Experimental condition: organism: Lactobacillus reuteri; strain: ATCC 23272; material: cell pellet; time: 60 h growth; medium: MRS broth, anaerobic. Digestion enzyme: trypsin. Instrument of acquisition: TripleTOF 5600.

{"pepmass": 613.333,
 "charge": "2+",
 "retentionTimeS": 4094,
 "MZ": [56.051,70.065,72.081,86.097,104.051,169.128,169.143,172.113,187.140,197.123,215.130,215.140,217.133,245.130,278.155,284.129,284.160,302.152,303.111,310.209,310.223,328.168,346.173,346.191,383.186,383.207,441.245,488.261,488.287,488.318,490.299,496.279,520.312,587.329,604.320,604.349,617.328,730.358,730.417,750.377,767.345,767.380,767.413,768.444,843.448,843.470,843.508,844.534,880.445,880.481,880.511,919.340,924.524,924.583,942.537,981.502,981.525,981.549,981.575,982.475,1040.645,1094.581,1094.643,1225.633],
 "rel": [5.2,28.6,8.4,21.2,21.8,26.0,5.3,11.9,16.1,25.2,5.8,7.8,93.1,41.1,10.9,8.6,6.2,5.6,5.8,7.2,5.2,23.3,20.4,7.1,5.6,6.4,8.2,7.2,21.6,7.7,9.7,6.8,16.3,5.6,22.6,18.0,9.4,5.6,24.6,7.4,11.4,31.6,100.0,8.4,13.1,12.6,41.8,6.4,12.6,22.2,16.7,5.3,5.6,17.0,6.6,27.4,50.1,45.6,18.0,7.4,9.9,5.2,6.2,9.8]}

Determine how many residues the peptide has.
10 residues.

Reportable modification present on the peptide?
No, none.

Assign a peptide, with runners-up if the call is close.
- MLTIYNTLTR, probability 99%

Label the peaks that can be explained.
86.097 [imm(L/I)], 104.051 [imm(M)], 187.140 [int. LT-28], 215.140 [int. LT], 217.133 [a2], 245.130 [b2], 328.168 [b3-18], 346.173 [b3], 441.245 [b4-18], 490.299 [y4], 587.329 [y5-17], 604.320 [p-18^2], 604.349 [y5], 750.377 [y6-17], 767.413 [y6], 880.481 [y7], 981.525 [y8], 1094.643 [y9]
Probably mixed in: ADPVILEPIMK (2+), giving 278.155 [y2], 383.186 [b4], 488.287 [y4], 496.279 [b5], 617.328 [y5], 730.417 [y6], 843.508 [y7]